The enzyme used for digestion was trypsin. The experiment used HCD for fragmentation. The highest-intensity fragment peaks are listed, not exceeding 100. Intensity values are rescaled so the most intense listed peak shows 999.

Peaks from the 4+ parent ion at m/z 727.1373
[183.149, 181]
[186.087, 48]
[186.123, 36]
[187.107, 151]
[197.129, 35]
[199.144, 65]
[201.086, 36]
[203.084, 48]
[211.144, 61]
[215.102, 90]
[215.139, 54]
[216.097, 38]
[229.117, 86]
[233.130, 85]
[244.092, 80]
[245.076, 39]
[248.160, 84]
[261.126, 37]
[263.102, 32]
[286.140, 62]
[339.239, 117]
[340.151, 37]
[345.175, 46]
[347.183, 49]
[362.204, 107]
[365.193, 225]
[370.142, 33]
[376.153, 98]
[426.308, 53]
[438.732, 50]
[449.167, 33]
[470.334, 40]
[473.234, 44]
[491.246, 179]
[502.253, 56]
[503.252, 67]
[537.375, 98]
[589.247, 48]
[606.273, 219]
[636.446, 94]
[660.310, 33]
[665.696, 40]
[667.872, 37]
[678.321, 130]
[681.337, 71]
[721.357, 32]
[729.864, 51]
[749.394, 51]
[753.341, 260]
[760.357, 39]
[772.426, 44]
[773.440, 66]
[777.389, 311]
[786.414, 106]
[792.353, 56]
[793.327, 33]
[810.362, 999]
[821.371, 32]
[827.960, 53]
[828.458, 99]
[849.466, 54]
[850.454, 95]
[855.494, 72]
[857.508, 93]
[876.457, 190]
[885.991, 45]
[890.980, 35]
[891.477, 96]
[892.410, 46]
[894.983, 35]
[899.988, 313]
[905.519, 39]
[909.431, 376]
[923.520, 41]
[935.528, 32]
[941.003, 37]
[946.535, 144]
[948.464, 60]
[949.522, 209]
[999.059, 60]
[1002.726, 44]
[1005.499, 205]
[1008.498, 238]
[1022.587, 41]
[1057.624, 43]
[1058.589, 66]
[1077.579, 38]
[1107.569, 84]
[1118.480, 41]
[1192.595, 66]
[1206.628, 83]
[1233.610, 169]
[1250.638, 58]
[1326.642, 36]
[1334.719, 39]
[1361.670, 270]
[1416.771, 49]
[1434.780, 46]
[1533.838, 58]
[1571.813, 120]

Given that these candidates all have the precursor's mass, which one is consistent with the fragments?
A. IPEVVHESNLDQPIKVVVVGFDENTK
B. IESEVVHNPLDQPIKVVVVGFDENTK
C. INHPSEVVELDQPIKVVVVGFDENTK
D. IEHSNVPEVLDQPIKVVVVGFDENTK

Chosen: C (INHPSEVVELDQPIKVVVVGFDENTK). Matched b and y ion counts: 25 for A, 24 for B, 29 for C and 25 for D.

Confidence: high
Identified fragments:
183.15	int. PI-CO
199.14	int. VV
211.14	int. PI
216.10	int. NT
229.12	int. EV
244.09	int. DQ
245.08	int. DE
248.16	y2
263.10	int. FD
339.24	int. PIK
345.18	y3-NH3
347.18	b3-H2O
362.20	y3
365.19	b3
426.31	int. KVVV
438.73	b8++
449.17	int. GFDE
473.23	y4-H2O
491.25	y4
503.25	b9++
537.38	int. PIKVV
589.25	y5-NH3
606.27	y5
636.45	int. PIKVVV
660.31	b6-H2O
667.87	y12++
678.32	b6
681.34	b12++
721.36	b13-NH3++
729.86	b13++
749.39	a7
753.34	y6
760.36	b7-NH3
777.39	b7
786.41	b14++
792.35	y7-H2O
810.36	y7
827.96	y15-H2O++
828.46	y15-NH3++
850.45	b15++
876.46	b8
890.98	b16-H2O++
891.48	b16-NH3++
892.41	y8-NH3
899.99	b16++
909.43	y8
941.00	b17-NH3++
949.52	b17++
999.06	b18++
1005.50	b9
1008.50	y9
1107.57	y10
1206.63	y11
1233.61	b11
1334.72	y12
1361.67	b12
1571.81	b14